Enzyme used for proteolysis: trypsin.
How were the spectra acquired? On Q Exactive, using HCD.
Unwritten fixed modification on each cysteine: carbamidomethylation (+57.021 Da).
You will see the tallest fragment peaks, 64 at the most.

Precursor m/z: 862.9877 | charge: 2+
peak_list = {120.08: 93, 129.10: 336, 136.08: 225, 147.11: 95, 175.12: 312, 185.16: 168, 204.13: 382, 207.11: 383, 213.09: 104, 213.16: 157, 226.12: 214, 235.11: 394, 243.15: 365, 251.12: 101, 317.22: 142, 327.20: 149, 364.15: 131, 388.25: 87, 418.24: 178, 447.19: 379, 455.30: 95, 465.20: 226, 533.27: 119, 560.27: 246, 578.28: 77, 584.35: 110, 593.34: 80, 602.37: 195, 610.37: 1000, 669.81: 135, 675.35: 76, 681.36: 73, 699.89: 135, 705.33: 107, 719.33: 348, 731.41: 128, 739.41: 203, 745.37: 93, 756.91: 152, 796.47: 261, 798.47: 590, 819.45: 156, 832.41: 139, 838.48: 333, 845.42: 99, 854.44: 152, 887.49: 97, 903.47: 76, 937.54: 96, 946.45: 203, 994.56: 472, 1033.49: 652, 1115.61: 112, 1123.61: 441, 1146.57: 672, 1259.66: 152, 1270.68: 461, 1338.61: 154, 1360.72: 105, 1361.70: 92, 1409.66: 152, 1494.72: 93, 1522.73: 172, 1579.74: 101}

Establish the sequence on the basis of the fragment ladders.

For the precursor at m/z 862.9877 in charge state 2+, the neutral mass is 1723.961 Da.

y ions: C-terminus first, starting mass water plus a proton (19.018):
y1 175.12: +156.10 = R
y ion 610.37: +435.25 = an unassigned stretch
y ion 739.41: +129.04 = E
y ion 838.48: +99.07 = V
y ion 937.54: +99.06 = V
y ion 994.56: +57.02 = G
y ion 1123.61: +129.05 = E
y ion 1270.68: +147.07 = F
Step from the last y ion to MH+: 454.29 = an unassigned stretch

b series (read from the N-terminus; start 1.007, a proton):
b2 213.16: +212.15 = tentatively L/I + V, order unknown
b3 327.20: +114.04 = N
b4 455.30: +128.10 = K
b5 602.37: +147.07 = F
b6 731.41: +129.04 = E
b8 887.49: +156.08 = tentatively G + V, order unknown
b10 1115.61: +228.12 = tentatively D + L/I, or E + V, order unknown

From these steps alone: [gap 212.15]NKFEGVVE[gap 435.25]R.

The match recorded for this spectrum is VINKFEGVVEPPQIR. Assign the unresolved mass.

The gap of 212.15 is VI, calculated 212.152.
The gap of 435.25 is PPQI, calculated 435.248.
Whole peptide: calculated 1723.962 Da, measured 1723.961.

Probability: 0.99
What each peak is: y5+ (610.37), y9+ (994.56), y11+ (1270.68), y10+ (1123.61), y7+ (838.48), y1+ (175.12), y6+ (739.41), b5+ (602.37), a2+ (185.16), b2+ (213.16), y13++ (756.91), b3+ (327.20), y12++ (699.89), b6+ (731.41), b10+ (1115.61), b5-H2O+ (584.35), b8+ (887.49), y8+ (937.54), b4+ (455.30), immonium F (120.08), y5-NH3+ (593.34)